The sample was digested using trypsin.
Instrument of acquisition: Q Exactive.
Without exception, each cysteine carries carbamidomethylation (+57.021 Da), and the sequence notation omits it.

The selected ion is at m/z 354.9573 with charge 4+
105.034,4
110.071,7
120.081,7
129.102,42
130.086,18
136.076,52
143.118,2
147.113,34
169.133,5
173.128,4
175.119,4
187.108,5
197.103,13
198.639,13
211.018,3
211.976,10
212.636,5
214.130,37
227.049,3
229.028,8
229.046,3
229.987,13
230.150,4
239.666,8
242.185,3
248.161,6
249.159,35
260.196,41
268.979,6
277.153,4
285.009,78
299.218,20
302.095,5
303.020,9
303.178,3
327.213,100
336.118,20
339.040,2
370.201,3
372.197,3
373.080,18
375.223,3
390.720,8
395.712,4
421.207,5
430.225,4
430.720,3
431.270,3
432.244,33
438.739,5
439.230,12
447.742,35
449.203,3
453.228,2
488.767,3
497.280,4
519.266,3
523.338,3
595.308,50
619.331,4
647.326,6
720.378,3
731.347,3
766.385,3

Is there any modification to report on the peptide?
No.

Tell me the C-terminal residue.
Lysine (K)

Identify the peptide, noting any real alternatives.
GRIPVNTRFQTK (99%)

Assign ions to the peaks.
147.113: y1; 248.161: y2; 390.720: y6^2+; 447.742: y7^2+; 497.280: y8^2+; 214.130: b2; 327.213: b3; 212.636: b4^2+; 523.338: b5; 129.102: y1-18; 130.086: y1-17; 230.150: y2-18; 438.739: y7-18^2+; 439.230: y7-17^2+; 488.767: y8-17^2+; 197.103: b2-17; 299.218: a3; 372.197: int NTR; 519.266: int NTRF; 120.081: imm. F

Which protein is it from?
Dihydrolipoyl dehydrogenase, mitochondrial (DLD, P09622, Homo sapiens), residues 335 to 346.